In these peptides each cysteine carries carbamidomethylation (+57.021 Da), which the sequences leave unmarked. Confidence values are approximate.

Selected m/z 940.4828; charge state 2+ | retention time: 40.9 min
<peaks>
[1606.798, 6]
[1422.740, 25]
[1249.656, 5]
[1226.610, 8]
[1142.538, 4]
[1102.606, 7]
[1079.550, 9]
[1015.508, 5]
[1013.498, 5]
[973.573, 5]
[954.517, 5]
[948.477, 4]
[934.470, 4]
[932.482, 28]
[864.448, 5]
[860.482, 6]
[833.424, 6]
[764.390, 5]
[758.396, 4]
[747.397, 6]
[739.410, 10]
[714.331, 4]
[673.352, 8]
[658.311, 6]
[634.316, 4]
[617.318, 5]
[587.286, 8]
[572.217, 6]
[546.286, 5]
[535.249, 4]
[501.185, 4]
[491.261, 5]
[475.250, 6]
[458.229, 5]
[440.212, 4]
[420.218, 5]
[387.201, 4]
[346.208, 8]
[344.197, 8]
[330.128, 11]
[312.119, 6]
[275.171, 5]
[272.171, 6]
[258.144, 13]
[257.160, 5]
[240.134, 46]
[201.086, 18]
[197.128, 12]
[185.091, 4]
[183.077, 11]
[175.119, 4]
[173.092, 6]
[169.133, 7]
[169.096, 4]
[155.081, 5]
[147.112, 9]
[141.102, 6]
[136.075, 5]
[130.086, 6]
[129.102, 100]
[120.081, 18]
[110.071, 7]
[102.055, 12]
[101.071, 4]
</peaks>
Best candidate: EAEKPVFFPAFAAEAQK, 99%
PTMs: none
Formula: C89H130N20O25
Theoretical neutral mass: 1878.9516 Da
Bond coverage: 13 of 16
Measured neutral mass: 1878.951 Da
Residues whose order the peaks leave open: E1-A2, P5-V6, P9-A10
Ions assigned:
* 101.07 = imm. Q
* 102.06 = a1
* 120.08 = imm. F
* 129.10 = y1-H2O
* 130.09 = y1-NH3
* 147.11 = y1
* 173.09 = a2
* 183.08 = b2-H2O
* 201.09 = b2
* 257.16 = y2-H2O
* 258.14 = y2-NH3
* 275.17 = y2
* 312.12 = b3-H2O
* 330.13 = b3
* 344.20 = internal PVF
* 346.21 = y3
* 387.20 = internal PAFA
* 440.21 = b4-H2O
* 458.23 = b4
* 475.25 = y4
* 491.26 = internal PVFF
* 546.29 = y5
* 617.32 = y6
* 764.39 = y7
* 932.48 = y9
* 948.48 = b8
* 1079.55 = y10
* 1226.61 = y11
* 1422.74 = y13

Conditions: The sample analysed here came from Homo sapiens. Experimental condition: run type: fraction series; strain: HCCLM3; material: cells; health: hepatocellular carcinoma; method: Q Exactive, data-dependent LC-MS/MS. Fragmentation mode: HCD.